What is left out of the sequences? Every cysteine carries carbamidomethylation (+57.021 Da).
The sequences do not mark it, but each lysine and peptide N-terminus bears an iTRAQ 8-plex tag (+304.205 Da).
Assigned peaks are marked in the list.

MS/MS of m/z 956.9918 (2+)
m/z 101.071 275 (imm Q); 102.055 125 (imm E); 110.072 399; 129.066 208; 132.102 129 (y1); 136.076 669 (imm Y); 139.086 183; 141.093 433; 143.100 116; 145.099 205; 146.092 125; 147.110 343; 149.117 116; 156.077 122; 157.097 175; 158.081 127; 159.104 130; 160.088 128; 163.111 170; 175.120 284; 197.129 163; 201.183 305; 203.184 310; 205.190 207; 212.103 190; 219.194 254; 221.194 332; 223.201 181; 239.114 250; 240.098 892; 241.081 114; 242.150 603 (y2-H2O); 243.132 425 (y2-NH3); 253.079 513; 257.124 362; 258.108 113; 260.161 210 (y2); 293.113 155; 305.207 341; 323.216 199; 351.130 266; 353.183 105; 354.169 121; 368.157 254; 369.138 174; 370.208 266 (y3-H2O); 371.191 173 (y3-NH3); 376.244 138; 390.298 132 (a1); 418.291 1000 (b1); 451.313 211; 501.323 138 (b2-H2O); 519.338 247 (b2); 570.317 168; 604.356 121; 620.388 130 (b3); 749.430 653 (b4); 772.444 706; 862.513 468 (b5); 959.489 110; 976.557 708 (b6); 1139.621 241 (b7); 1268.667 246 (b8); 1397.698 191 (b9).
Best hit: LTTELNYEEQQQL
ID confidence: very high, 99%
Modified residues: only the fixed ones; Calculated mass: 1911.9732 Da; Bond coverage: 11 of 12; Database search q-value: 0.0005; Protein: Cadherin domain-containing protein (C7M84_013426, A0A423SW38); Order not shown by the fragments: none

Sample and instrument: The sample was obtained from Penaeus vannamei. The digestion used trypsin. The instrument in this experiment was Q Exactive HF.